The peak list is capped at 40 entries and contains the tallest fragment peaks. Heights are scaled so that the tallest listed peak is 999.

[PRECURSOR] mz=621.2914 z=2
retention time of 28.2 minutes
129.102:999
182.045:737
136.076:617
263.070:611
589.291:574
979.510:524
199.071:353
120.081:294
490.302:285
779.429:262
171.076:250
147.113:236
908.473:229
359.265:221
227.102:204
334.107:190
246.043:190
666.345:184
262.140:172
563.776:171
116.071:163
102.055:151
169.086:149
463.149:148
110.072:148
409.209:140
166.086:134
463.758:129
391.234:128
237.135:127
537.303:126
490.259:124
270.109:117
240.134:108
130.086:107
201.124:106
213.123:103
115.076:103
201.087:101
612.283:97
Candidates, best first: {"DM(ox)AEIEKFDK": 0.99}
Monoisotopic mass: 1240.5646 Da
Bond coverage: 9 of 9
Protein: Thymosin beta-4 (Tmsb4x, P20065)
Protein positions: 12-21
Observed mass: 1240.568 Da
Order not fixed by the main ion series: none
Annotated peaks: {"129.102": "y1-H2O", "263.070": "b2", "589.291": "precursor-CH4SO^2", "979.510": "y8", "199.071": "b2-CH4SO", "120.081": "immonium F", "779.429": "y6", "147.113": "y1", "908.473": "y7", "334.107": "b3", "666.345": "y5", "262.140": "y2", "563.776": "y9^2", "102.055": "immonium E", "463.149": "b4", "409.209": "y3", "537.303": "y4", "490.259": "y8^2", "270.109": "b3-CH4SO", "130.086": "y1-NH3", "612.283": "precursor-H2O^2"}

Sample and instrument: This one is from Mus musculus. The sample: material: brain; strain: C57BL/KS; genotype: Lepr db/+; health: lean control; time: age 15 weeks. Data were acquired on peptides that had not been treated with a protease. Fragmentation was done with HCD.